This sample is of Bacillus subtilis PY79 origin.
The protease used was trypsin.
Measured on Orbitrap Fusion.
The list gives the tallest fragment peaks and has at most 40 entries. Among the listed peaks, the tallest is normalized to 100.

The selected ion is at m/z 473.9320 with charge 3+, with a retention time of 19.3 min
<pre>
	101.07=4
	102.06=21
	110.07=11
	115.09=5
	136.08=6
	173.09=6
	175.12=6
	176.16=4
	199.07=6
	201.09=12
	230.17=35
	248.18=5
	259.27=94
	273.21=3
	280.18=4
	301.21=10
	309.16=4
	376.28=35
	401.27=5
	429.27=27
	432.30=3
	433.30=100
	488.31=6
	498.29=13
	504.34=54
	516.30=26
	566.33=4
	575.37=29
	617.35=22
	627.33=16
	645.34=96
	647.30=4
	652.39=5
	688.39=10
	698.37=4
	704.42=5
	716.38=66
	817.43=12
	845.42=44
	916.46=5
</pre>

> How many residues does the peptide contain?
The peptide is 10 residues long.

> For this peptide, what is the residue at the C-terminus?
Lysine, K.

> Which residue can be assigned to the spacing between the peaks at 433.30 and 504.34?
The distance between the peaks is 71.04, which fits the residue mass of alanine (A), 71.04.

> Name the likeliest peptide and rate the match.
[TMT6plex]-AQSEAEAAGK[TMT6plex] - 99%

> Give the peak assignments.
101.07 -> imm Q; 102.06 -> imm E; 173.09 -> int(EA-CO); 201.09 -> int(EA); 230.17 -> tag ion; 273.21 -> a1+; 301.21 -> b1+; 376.28 -> y1+; 401.27 -> a2+; 429.27 -> b2+; 433.30 -> y2+; 488.31 -> a3+; 498.29 -> b3-H2O+; 504.34 -> y3+; 516.30 -> b3+; 575.37 -> y4+; 617.35 -> a4+; 627.33 -> b4-H2O+; 645.34 -> b4+; 688.39 -> a5+; 698.37 -> b5-H2O+; 704.42 -> y5+; 716.38 -> b5+; 817.43 -> a6+; 845.42 -> b6+; 916.46 -> b7+

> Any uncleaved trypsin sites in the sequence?
Count: 0.

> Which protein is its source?
Isocitrate dehydrogenase [NADP] (icd, P39126), residues 269 to 278.

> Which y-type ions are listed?
y1, y2, y3, y4 and y5.

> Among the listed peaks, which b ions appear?
b1, b2, b3, b4, b5, b6 and b7.